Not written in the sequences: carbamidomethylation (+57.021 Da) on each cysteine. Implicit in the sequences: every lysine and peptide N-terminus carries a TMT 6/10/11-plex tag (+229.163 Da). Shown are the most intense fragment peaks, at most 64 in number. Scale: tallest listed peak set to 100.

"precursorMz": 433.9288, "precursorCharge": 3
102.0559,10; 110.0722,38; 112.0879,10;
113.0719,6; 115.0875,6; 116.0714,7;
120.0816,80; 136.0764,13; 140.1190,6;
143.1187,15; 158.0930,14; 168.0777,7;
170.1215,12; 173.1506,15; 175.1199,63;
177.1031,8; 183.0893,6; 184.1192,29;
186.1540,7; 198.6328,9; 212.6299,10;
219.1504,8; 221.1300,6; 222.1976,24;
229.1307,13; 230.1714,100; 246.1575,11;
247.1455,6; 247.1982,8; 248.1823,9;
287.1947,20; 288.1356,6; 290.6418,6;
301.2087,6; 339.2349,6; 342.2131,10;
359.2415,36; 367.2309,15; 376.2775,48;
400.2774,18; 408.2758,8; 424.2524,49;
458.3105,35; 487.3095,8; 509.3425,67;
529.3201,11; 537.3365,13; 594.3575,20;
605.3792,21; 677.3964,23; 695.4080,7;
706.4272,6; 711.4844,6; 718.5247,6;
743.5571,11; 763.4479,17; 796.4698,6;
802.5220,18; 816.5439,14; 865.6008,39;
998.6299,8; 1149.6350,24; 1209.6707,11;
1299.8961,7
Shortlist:
- HGIGTFVLAR (0.99)
Theoretical neutral mass: 1298.7662 Da; Bond coverage: 9 of 9; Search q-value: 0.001; Source protein: FadR family transcriptional regulator (H16_B0126, Q0K4Z2); Taxon: Cupriavidus necator; Neutral mass: 1298.765 Da; Order taken from the database: none
Fragment assignments:
110.0722,Imm-H
112.0879,Imm-R-NH3
120.0816,Imm-F
158.0930,y1-NH3
175.1199,y1
184.1192,b1^2+
212.6299,b2^2+
219.1504,FV-CO internal
229.1307,y2-NH3
230.1714,cleaved tag
246.1575,y2
247.1455,FV internal
339.2349,a1
342.2131,y3-NH3
359.2415,y3
367.2309,b1
424.2524,b2
458.3105,y4
509.3425,a3
537.3365,b3
594.3575,b4
605.3792,y5
677.3964,b5-H2O
695.4080,b5
706.4272,y6
763.4479,y7

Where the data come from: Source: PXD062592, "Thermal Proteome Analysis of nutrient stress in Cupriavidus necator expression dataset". The biological source of the sample is Cupriavidus necator H16. Recorded for this sample: strain: H16; material: cells. Protease used: trypsin. Instrument = Q Exactive. Peaks come from MaxQuant's processed lists, in which most multiply charged fragments are given as 1+.